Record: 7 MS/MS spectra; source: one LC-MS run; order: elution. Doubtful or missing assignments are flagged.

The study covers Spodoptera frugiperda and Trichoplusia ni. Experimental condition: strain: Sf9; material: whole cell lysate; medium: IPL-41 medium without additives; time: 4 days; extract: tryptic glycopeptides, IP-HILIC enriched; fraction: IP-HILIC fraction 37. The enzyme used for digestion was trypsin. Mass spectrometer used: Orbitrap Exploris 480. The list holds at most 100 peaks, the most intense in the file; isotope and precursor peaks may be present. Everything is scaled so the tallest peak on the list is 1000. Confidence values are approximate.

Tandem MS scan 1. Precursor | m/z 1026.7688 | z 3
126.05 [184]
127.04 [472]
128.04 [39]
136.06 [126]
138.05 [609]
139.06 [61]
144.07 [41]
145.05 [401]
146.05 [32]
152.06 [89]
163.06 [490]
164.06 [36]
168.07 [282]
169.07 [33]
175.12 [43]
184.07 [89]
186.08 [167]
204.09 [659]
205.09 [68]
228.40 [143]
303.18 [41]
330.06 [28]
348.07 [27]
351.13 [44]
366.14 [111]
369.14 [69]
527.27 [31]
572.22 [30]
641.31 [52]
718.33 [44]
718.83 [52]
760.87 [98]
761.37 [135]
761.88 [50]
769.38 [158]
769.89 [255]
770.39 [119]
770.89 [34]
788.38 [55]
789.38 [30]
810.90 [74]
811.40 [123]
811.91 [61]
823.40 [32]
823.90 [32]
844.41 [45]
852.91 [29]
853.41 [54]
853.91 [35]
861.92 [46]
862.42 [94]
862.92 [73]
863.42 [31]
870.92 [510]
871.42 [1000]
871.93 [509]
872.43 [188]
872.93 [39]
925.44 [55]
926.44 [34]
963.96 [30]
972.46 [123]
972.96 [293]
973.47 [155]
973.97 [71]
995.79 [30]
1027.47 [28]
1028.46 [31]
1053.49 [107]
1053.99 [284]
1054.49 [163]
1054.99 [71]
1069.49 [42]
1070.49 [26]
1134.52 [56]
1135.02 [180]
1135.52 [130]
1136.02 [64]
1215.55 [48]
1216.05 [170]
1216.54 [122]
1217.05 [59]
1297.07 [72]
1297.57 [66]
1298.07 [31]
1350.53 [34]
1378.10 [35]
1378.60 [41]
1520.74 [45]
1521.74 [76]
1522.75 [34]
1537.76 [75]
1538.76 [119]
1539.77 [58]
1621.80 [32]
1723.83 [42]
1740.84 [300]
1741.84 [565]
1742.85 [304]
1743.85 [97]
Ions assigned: y(1) (175.12) | y(2) (303.18) | y(4) (527.27) | y(5) (641.31) | y(6) (788.38) | y(7) (925.44) | y(9) (1069.49) | oxonium HexNAc fragment (138.05) | oxonium HexNAc fragment (144.07) | oxonium HexNAc-2H2O (168.07) | oxonium HexNAc-H2O (186.08) | oxonium HexNAc (204.09) | oxonium HexHexNAc (366.14) | Y0(2+) (769.38) | Y1(2+) (870.92) | Y2(2+) (972.46) | Y3(2+) (1053.49) | Y4(2+) (1134.52) | Y5(2+) (1215.55) | Y0 (1537.76) | Y1 (1740.84) | oxonium HexNAc fragment iso1 (139.06) | oxonium HexNAc-2H2O iso1 (169.07) | oxonium HexNAc iso1 (205.09) | Y0(2+) iso1 (769.89) | Y0(2+) iso2 (770.39) | Y0(2+) iso3 (770.89) | y(6) iso1 (789.38) | Y1(2+) iso1 (871.42) | Y1(2+) iso2 (871.93) | Y1(2+) iso3 (872.43) | y(7) iso1 (926.44) | y(9) iso1 (1070.49) | Y0 iso1 (1538.76) | Y0 iso2 (1539.77) | Y1 iso1 (1741.84) | Y1 iso2 (1742.85) | Y1 iso3 (1743.85)
Interpretation: LLQN(HexNAc2Hex7)GSHFNSHQR
Certainty: 90%
Next best: nothing close
PTMs: an N-glycan of composition HexNAc2Hex7 on N4
Matched intensity: 55%
Order not shown by the fragments: L1-N4, G5-S6, S10-H11

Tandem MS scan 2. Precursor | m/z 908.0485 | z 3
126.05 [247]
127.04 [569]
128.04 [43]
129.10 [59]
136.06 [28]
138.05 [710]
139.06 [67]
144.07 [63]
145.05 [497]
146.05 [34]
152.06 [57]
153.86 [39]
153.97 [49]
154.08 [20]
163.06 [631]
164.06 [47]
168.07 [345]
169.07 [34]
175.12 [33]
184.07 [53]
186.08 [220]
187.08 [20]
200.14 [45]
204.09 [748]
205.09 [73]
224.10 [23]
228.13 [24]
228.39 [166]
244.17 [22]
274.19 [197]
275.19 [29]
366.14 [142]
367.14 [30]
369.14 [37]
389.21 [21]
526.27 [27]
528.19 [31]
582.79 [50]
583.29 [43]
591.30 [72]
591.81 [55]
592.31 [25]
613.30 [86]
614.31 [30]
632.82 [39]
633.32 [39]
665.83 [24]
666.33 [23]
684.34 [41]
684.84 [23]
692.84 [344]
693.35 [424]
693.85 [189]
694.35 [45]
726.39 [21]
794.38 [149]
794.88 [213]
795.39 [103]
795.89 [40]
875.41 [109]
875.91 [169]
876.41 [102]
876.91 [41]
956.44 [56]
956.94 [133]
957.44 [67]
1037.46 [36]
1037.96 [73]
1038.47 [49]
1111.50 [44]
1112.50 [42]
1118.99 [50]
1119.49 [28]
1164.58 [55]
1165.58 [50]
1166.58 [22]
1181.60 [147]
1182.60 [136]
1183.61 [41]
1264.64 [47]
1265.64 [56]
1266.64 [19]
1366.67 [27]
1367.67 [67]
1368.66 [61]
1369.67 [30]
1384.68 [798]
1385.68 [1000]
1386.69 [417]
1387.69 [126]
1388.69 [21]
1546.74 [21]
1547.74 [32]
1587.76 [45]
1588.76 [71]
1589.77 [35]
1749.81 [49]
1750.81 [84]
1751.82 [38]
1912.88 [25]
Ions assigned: y(1) (175.12) | y(2) (274.19) | y(3) (389.21) | y(4) (526.27) | y(5) (613.30) | y(6) (726.39) | b(2) (228.13) | a(2) (200.14) | oxonium HexNAc fragment (138.05) | oxonium HexNAc fragment (144.07) | oxonium HexNAc-2H2O (168.07) | oxonium HexNAc-H2O (186.08) | oxonium HexNAc (204.09) | oxonium HexHexNAc (366.14) | oxonium Hex2HexNAc (528.19) | Y0(2+) (591.30) | Y1(2+) (692.84) | Y2(2+) (794.38) | Y3(2+) (875.41) | Y4(2+) (956.44) | Y5(2+) (1037.46) | Y0 (1181.60) | Y1 (1384.68) | Y2 (1587.76) | Y3 (1749.81) | oxonium HexNAc fragment iso1 (139.06) | oxonium HexNAc-2H2O iso1 (169.07) | oxonium HexNAc-H2O iso1 (187.08) | oxonium HexNAc iso1 (205.09) | y(2) iso1 (275.19) | oxonium HexHexNAc iso1 (367.14) | Y0(2+) iso1 (591.81) | Y0(2+) iso2 (592.31) | y(5) iso1 (614.31) | Y1(2+) iso1 (693.35) | Y1(2+) iso2 (693.85) | Y1(2+) iso3 (694.35) | Y2(2+) iso1 (794.88) | Y2(2+) iso2 (795.39) | Y2(2+) iso3 (795.89) | Y3(2+) iso1 (875.91) | Y3(2+) iso2 (876.41) | Y3(2+) iso3 (876.91) | Y5(2+) iso1 (1037.96) | Y5(2+) iso2 (1038.47) | Y0 iso1 (1182.60) | Y0 iso2 (1183.61) | Y1 iso1 (1385.68) | Y1 iso2 (1386.69) | Y1 iso3 (1387.69) | Y2 iso1 (1588.76) | Y2 iso2 (1589.77) | Y3 iso1 (1750.81) | Y3 iso2 (1751.82)
Interpretation: NLNN(HexNAc2Hex7)ISHDVR
Certainty: 90%
Next best: nothing close
PTMs: an N-glycan of composition HexNAc2Hex7 on N4
Matched intensity: 69%
Order not shown by the fragments: N1-L2

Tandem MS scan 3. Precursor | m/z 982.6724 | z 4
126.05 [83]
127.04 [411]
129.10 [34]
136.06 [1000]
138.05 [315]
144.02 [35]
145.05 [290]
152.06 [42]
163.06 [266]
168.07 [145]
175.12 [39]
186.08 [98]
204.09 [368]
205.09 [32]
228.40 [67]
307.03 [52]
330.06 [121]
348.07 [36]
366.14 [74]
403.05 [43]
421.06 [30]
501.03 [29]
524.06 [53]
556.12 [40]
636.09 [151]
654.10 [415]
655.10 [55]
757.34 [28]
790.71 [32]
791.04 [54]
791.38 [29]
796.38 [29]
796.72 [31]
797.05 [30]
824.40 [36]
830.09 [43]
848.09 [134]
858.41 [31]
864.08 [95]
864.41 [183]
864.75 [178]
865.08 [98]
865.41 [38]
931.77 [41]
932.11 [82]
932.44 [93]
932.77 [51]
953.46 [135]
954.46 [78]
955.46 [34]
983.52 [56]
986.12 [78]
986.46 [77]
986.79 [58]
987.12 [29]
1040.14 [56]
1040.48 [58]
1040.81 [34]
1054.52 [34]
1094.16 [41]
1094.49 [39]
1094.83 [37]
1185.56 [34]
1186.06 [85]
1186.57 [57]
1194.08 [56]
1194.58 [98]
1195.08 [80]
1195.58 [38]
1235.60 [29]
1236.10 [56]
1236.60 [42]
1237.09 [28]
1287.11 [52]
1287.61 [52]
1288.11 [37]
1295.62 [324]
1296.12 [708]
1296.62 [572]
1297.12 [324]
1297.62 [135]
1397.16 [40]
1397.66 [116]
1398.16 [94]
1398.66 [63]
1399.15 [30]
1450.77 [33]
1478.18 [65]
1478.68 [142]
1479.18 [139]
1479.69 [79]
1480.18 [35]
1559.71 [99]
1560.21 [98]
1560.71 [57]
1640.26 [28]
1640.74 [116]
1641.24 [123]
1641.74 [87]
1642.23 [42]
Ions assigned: y(1) (175.12) | y(6) (757.34) | y(8) (953.46) | y(9) (1054.52) | oxonium HexNAc fragment (138.05) | oxonium HexNAc-2H2O (168.07) | oxonium HexNAc-H2O (186.08) | oxonium HexNAc (204.09) | oxonium HexHexNAc (366.14) | Y0(3+) (796.38) | Y1(3+) (864.08) | Y2(3+) (931.77) | Y0(2+) (1194.08) | Y1(2+) (1295.62) | Y2(2+) (1397.16) | Y3(2+) (1478.18) | oxonium HexNAc iso1 (205.09) | Y0(3+) iso1 (796.72) | Y0(3+) iso2 (797.05) | Y1(3+) iso1 (864.41) | Y1(3+) iso2 (864.75) | Y1(3+) iso3 (865.08) | Y2(3+) iso1 (932.11) | Y2(3+) iso2 (932.44) | Y2(3+) iso3 (932.77) | y(8) iso1 (954.46) | y(8) iso2 (955.46) | Y0(2+) iso1 (1194.58) | Y0(2+) iso2 (1195.08) | Y0(2+) iso3 (1195.58) | Y1(2+) iso1 (1296.12) | Y1(2+) iso2 (1296.62) | Y1(2+) iso3 (1297.12) | Y2(2+) iso1 (1397.66) | Y2(2+) iso2 (1398.16) | Y2(2+) iso3 (1398.66) | Y3(2+) iso1 (1478.68) | Y3(2+) iso2 (1479.18) | Y3(2+) iso3 (1479.69)
Interpretation: LNSERPQWHN(HexNAc2Hex7)ATPVTC(cam)SPHR
Certainty: 90%
Next best: nothing close
PTMs: an N-glycan of composition HexNAc2Hex7 on N10 and carbamidomethylation on C16
Matched intensity: 48%
Order not shown by the fragments: L1-A11, P13-V14, T15-H19

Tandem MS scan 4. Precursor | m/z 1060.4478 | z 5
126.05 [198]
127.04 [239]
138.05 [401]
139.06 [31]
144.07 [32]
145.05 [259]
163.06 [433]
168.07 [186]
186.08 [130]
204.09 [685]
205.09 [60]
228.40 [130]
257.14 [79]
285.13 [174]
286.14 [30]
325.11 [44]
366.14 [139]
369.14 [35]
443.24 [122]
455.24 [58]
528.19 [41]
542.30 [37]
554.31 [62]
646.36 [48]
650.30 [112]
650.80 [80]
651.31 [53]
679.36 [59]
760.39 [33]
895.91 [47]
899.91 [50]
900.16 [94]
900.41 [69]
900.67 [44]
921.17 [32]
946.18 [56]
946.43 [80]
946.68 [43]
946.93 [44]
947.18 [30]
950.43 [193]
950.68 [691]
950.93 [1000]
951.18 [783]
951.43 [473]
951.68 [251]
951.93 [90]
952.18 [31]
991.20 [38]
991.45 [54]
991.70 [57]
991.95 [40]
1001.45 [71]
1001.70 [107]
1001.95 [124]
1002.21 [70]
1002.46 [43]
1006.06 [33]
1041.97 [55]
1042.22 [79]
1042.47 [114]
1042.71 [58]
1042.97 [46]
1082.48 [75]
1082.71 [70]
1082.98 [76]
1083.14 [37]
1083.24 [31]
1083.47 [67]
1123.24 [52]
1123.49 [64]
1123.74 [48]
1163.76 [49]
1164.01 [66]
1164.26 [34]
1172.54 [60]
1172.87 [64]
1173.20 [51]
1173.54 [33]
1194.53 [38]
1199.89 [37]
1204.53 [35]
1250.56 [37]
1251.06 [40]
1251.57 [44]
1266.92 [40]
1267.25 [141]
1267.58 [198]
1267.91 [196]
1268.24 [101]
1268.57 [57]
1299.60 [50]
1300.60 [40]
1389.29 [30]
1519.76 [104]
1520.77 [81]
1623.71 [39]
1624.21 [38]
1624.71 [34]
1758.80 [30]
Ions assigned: y(4) (443.24) | y(5) (542.30) | y(6) (679.36) | y(11) (1299.60) | y(11)(2+) (650.30) | b(2) (285.13) | b(4) (455.24) | b(5) (554.31) | b(18)(2+) (946.43) | a(2) (257.14) | oxonium HexNAc fragment (138.05) | oxonium HexNAc fragment (144.07) | oxonium HexNAc-2H2O (168.07) | oxonium HexNAc-H2O (186.08) | oxonium HexNAc (204.09) | oxonium HexHexNAc (366.14) | oxonium Hex2HexNAc (528.19) | Y1(4+) (950.43) | oxonium HexNAc fragment iso1 (139.06) | oxonium HexNAc iso1 (205.09) | b(2) iso1 (286.14) | y(11)(2+) iso1 (650.80) | y(11)(2+) iso2 (651.31) | b(18)(2+) iso1 (946.93) | Y1(4+) iso1 (950.68) | Y1(4+) iso2 (950.93) | Y1(4+) iso3 (951.18) | y(11) iso1 (1300.60)
Interpretation: HFGLVSGGSYN(HexNAc2Hex8)SSQGC(cam)RPYEIPPC(cam)EHHVPGNR
Certainty: 90%
Next best: nothing close
PTMs: an N-glycan of composition HexNAc2Hex8 on N11, carbamidomethylation on C16 and carbamidomethylation on C24
Matched intensity: 48%
Order not shown by the fragments: H1-F2, G3-L4, S6-P18, Y19-I21, P22-H26, P29-R32

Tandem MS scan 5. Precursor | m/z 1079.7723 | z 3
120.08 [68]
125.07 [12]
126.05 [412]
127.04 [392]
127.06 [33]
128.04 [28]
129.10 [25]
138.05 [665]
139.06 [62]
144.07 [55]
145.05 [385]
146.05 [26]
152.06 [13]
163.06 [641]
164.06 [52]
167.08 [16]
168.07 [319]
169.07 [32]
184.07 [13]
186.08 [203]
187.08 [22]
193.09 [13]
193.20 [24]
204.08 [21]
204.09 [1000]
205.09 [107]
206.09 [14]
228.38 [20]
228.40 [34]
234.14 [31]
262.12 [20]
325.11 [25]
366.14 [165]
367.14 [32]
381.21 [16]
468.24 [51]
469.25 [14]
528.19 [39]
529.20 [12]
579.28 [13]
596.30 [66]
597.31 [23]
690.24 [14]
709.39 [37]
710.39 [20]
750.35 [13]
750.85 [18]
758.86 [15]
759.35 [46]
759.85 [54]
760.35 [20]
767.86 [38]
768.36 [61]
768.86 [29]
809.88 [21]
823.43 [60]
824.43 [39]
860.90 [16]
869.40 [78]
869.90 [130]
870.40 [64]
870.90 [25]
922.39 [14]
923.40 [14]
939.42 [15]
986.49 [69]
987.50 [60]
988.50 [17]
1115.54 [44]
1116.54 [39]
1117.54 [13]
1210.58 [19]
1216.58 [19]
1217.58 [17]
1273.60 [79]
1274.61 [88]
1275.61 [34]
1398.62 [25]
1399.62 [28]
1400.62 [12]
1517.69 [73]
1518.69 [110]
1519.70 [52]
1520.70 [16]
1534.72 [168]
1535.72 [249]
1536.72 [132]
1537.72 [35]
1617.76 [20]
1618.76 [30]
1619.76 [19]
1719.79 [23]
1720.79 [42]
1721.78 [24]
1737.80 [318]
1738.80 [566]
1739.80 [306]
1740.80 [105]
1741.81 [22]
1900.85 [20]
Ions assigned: y(2) (234.14) | y(3) (381.21) | y(4) (468.24) | y(5) (596.30) | y(6) (709.39) | y(7) (823.43) | y(8) (986.49) | y(9) (1115.54) | y(10) (1216.58) | y(11) (1273.60) | b(2) (262.12) | b(8) (939.42) | y(1)-18 (129.10) | y(5)-17 (579.28) | b(8)-17 (922.39) | oxonium HexNAc fragment (138.05) | oxonium HexNAc fragment (144.07) | oxonium HexNAc-2H2O (168.07) | oxonium HexNAc-H2O (186.08) | oxonium HexNAc (204.09) | oxonium HexHexNAc (366.14) | oxonium Hex2HexNAc (528.19) | Y0(2+) (767.86) | Y1(2+) (869.40) | Y0 (1534.72) | Y1 (1737.80) | imm F (120.08) | oxonium HexNAc fragment iso1 (139.06) | oxonium HexNAc-2H2O iso1 (169.07) | oxonium HexNAc-H2O iso1 (187.08) | oxonium HexNAc iso1 (205.09) | oxonium HexNAc iso2 (206.09) | oxonium HexHexNAc iso1 (367.14) | y(4) iso1 (469.25) | oxonium Hex2HexNAc iso1 (529.20) | y(5) iso1 (597.31) | y(6) iso1 (710.39) | Y0(2+) iso1 (768.36) | Y0(2+) iso2 (768.86) | y(7) iso1 (824.43) | Y1(2+) iso1 (869.90) | Y1(2+) iso2 (870.40) | Y1(2+) iso3 (870.90) | b(8)-17 iso1 (923.40) | y(8) iso1 (987.50) | y(8) iso2 (988.50) | y(9) iso1 (1116.54) | y(9) iso2 (1117.54) | y(10) iso1 (1217.58) | y(11) iso1 (1274.61) | y(11) iso2 (1275.61) | Y0 iso1 (1535.72) | Y0 iso2 (1536.72) | Y0 iso3 (1537.72) | Y1 iso1 (1738.80) | Y1 iso2 (1739.80) | Y1 iso3 (1740.80)
Interpretation: FN(HexNAc2Hex8)GTEYNIQSFSK
Certainty: 90%
Next best: nothing close
PTMs: an N-glycan of composition HexNAc2Hex8 on N2
Matched intensity: 67%
Order not shown by the fragments: F1-N2, S12-K13

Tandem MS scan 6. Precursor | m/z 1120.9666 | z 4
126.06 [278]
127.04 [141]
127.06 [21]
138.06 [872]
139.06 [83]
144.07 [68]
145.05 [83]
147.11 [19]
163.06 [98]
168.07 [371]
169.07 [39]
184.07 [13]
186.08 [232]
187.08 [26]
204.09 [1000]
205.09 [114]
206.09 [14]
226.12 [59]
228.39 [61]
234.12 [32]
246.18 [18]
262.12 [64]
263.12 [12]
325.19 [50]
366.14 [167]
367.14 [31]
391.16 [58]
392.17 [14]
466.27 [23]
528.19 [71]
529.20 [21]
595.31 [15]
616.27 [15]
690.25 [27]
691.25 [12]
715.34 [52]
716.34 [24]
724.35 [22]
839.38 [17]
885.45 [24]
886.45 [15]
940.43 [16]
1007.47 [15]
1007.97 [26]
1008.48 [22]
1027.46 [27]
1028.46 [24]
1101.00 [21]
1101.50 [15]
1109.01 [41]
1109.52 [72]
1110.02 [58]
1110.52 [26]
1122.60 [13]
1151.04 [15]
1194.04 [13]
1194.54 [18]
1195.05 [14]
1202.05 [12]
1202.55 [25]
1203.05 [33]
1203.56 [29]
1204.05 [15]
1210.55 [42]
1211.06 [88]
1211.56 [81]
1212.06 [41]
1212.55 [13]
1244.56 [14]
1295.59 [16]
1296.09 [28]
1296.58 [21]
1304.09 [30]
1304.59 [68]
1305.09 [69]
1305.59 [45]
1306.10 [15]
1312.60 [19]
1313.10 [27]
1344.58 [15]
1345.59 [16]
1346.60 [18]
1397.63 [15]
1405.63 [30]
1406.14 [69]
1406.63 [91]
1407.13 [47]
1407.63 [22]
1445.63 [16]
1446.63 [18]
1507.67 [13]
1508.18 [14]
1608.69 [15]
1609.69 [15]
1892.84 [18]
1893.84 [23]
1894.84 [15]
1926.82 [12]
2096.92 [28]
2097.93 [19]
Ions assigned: y(1) (147.11) | y(2) (246.18) | y(4) (466.27) | y(5) (595.31) | y(6) (724.35) | y(7) (839.38) | y(8) (940.43) | y(9) (1027.46) | y(18)(2+) (1007.47) | b(2) (262.12) | b(3) (391.16) | b(5) (616.27) | b(6) (715.34) | b(8) (885.45) | a(2) (234.12) | oxonium HexNAc fragment (138.06) | oxonium HexNAc fragment (144.07) | oxonium HexNAc-2H2O (168.07) | oxonium HexNAc-H2O (186.08) | oxonium HexNAc (204.09) | oxonium HexHexNAc (366.14) | oxonium Hex2HexNAc (528.19) | Y0(2+) (1202.55) | Y1(2+) (1304.09) | int PQ (226.12) | int PQV (325.19) | oxonium HexNAc fragment iso1 (139.06) | oxonium HexNAc-2H2O iso1 (169.07) | oxonium HexNAc-H2O iso1 (187.08) | oxonium HexNAc iso1 (205.09) | oxonium HexNAc iso2 (206.09) | b(2) iso1 (263.12) | oxonium HexHexNAc iso1 (367.14) | b(3) iso1 (392.17) | oxonium Hex2HexNAc iso1 (529.20) | b(6) iso1 (716.34) | b(8) iso1 (886.45) | y(18)(2+) iso1 (1007.97) | y(18)(2+) iso2 (1008.48) | y(9) iso1 (1028.46) | Y0(2+) iso1 (1203.05) | Y0(2+) iso2 (1203.56) | Y1(2+) iso1 (1304.59) | Y1(2+) iso2 (1305.09) | Y1(2+) iso3 (1305.59)
Interpretation: NFEPQVGLNYTNSTDEEGYVK with an N-glycan of about 2077 Da, composition not settled
Certainty: 90%
Next best: nothing close

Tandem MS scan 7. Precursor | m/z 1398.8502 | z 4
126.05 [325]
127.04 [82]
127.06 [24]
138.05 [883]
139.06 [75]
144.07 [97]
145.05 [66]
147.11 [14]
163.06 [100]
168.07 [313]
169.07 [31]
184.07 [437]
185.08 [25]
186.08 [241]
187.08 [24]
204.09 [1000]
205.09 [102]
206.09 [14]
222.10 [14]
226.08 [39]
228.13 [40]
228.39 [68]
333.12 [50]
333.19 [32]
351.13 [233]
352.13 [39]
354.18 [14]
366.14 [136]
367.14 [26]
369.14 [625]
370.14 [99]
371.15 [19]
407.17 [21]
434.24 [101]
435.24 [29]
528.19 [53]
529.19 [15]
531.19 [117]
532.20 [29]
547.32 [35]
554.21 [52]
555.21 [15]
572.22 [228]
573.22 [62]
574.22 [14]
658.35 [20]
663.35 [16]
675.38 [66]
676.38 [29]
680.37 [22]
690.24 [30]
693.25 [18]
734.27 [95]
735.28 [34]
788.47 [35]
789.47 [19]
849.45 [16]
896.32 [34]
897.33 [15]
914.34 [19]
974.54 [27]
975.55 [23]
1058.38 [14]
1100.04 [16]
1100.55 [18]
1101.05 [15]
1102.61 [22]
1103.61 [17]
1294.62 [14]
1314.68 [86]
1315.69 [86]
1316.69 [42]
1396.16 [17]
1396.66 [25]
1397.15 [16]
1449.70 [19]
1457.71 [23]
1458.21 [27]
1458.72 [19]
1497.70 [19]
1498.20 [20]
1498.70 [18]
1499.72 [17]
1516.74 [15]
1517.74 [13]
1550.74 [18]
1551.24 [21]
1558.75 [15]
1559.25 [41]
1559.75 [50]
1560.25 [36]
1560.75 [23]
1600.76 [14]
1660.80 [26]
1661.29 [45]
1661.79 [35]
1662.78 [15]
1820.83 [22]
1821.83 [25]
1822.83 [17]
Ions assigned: none
Interpretation: unidentified